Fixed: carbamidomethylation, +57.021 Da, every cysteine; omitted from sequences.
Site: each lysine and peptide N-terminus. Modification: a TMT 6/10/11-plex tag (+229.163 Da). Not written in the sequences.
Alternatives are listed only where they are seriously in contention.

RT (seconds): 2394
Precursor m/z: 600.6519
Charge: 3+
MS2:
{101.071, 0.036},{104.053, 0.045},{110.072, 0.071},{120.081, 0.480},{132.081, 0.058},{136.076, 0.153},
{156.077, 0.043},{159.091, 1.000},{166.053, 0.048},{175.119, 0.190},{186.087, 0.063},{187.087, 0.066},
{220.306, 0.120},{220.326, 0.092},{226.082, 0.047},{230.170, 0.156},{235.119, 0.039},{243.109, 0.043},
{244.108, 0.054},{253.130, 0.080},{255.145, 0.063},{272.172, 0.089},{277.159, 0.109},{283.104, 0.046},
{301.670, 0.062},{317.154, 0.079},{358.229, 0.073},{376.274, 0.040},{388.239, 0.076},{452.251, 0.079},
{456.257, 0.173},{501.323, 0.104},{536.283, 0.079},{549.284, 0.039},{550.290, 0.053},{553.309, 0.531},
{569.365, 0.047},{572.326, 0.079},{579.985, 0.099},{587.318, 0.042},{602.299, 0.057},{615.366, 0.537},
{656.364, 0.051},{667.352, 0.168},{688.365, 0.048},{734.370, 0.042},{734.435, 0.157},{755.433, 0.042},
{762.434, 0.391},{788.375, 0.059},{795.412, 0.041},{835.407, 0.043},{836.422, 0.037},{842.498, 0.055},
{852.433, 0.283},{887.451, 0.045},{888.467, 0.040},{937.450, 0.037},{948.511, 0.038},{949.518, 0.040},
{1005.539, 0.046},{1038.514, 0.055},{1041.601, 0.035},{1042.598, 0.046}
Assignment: GTLNFWGQNPPSPR (confidence 0.99)
Modifications: only the fixed ones; Chemical formula: C79[13C]4H123N22[15N]O22; Explained intensity: 70%; Bond coverage: 11 of 13; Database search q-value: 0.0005
Matched peaks: 175.119 (y1+), 272.172 (y2+), 456.257 (y4+), 553.309 (y5+), 277.159 (y5++), 667.352 (y6+), 795.412 (y7+), 852.433 (y8+), 1038.514 (y9+), 388.239 (b2+), 501.323 (b3+), 615.366 (b4+), 762.434 (b5+), 948.511 (b6+), 1005.539 (b7+), 255.145 (y2-NH3+), 536.283 (y5-NH3+), 835.407 (y8-NH3+), 734.435 (a5+), 186.087 (GQ internal), 243.109 (QN internal), 244.108 (WG internal), 101.071 (Q immonium), 120.081 (F immonium), 159.091 (W immonium), 230.170 (tag ion), 949.518 (b6+ 13C)

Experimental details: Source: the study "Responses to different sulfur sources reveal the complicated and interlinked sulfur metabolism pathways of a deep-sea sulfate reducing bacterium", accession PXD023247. The sample was obtained from Oceanidesulfovibrio marinus. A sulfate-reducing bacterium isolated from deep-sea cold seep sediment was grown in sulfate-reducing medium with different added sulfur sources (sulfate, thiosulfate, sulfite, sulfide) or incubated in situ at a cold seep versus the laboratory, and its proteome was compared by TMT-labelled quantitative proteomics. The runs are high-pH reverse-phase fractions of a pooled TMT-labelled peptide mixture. Experimental condition: run type: fraction series; strain: CS1; material: cells. Proteins were cut into peptides with trypsin. These are HCD spectra acquired on Q Exactive Plus.